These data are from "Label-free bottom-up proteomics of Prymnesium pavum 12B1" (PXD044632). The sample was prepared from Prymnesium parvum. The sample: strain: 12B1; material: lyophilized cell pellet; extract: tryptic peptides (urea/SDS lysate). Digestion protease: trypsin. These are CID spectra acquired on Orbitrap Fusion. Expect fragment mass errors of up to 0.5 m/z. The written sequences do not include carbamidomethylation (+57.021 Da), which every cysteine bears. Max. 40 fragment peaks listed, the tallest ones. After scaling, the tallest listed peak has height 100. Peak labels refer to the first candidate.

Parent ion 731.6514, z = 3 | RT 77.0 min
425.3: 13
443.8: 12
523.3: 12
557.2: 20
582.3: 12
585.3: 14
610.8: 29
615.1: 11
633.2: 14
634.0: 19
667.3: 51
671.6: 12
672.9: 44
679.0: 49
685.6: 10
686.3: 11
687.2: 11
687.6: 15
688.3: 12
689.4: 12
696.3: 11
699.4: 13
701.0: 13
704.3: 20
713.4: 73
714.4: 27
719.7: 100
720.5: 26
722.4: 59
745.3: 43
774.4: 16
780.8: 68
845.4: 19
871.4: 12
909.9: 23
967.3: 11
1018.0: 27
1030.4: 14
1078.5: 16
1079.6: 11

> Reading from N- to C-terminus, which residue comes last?
R = arginine.

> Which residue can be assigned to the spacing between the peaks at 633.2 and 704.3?
The spacing comes out at 71.1. That corresponds to alanine (A), residue mass 71.0.

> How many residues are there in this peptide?
It contains 21 residues.

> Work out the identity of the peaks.
b14++ (719.7); y15++ (780.8); y12++ (667.3); y19+++ (679.0); y14++ (745.3); y11++ (610.8); y19++ (1018.0); y17++ (909.9); b7+ (704.3); y16++ (845.4); b6+ (633.2); b11+ (1030.4); y10++ (582.3); b7-H2O+ (686.3); y18++ (967.3)

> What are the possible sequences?
ASTDEEAGVLGFEMHSNGEGR
How sure: firm, 99%

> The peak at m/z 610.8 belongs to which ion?
At m/z 610.8 the ion is y11++, which denotes the last 11 residues (GFEMHSNGEGR), charge 2+.

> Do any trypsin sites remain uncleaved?
None.